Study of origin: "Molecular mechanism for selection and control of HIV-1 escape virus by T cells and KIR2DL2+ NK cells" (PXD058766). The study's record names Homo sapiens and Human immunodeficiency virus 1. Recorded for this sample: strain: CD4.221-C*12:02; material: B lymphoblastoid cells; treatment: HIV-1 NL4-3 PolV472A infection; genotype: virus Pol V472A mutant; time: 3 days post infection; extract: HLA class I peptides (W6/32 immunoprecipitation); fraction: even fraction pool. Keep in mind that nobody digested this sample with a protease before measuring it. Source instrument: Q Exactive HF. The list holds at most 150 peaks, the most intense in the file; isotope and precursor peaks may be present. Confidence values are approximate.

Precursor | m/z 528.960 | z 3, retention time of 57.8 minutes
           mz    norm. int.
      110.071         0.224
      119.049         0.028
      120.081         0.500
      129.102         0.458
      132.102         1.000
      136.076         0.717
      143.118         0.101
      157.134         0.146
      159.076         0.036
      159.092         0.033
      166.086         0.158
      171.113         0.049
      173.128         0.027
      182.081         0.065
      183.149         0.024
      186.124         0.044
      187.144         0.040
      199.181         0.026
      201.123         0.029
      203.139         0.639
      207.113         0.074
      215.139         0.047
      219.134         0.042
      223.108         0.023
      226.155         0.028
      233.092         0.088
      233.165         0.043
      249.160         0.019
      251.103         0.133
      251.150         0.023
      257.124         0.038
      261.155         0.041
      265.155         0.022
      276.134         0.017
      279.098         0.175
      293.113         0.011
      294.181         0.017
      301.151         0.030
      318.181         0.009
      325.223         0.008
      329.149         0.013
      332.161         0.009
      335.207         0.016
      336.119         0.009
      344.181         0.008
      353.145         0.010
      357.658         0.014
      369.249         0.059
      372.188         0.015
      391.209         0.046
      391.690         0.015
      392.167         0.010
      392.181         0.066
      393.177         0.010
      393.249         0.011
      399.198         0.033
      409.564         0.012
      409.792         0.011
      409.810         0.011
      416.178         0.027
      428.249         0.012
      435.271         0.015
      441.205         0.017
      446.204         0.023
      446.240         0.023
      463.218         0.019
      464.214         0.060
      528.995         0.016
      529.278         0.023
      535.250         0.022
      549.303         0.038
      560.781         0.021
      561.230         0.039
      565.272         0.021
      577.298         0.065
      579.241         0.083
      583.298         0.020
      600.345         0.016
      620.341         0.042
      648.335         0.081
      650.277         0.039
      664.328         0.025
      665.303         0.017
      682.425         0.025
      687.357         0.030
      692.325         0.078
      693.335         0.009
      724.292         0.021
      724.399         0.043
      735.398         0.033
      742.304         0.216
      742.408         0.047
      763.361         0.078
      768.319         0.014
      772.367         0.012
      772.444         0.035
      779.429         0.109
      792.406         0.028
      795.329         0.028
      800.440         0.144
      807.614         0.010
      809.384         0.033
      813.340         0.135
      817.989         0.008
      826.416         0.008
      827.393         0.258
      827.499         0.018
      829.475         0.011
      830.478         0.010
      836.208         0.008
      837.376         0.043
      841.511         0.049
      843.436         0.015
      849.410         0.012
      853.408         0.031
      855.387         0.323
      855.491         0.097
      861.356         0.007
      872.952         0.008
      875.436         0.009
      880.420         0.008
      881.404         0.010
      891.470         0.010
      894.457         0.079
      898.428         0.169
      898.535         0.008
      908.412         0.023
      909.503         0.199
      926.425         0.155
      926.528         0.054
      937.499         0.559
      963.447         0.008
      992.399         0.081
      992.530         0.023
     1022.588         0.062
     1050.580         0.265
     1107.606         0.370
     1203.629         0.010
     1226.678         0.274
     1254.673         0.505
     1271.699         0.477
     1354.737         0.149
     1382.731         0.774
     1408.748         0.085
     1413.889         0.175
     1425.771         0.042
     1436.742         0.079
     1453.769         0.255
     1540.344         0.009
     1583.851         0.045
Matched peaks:
y(1): 132.102
b(12): 1382.731
y(2): 203.139
b(8): 937.499
b(11): 1254.673
imm. F: 120.081
b(10): 1107.606
a(11): 1226.678
b(9): 1050.580
b(13): 1453.769
imm. H: 110.071
a(8): 909.503
a(12): 1354.737
b(7): 800.440
int. IG-CO: 143.118
b(13)-NH3: 1436.742
a(2): 207.113
a(9): 1022.588
int. IG: 171.113
b(3): 391.209
a(13): 1425.771
y(10) 2+: 549.303
a(7): 772.444
b(6): 687.357
int. LH: 251.150
int. IGFQ: 446.240
int. FQ: 276.134
int. IGF: 318.181
b(6) 2+: 344.181
Peptide call: FSRPAQLHIGFQAL, 0.99
Modified residues: none | Calculated monoisotopic mass: 1583.8572 Da | Intensity explained: 49% | Bond coverage: 10 of 13 | Protein: Ubiquitin-like modifier-activating enzyme 1 (UBA1, P22314) | Species: Homo sapiens | Stretches of unproven order: F1-R3, A5-Q6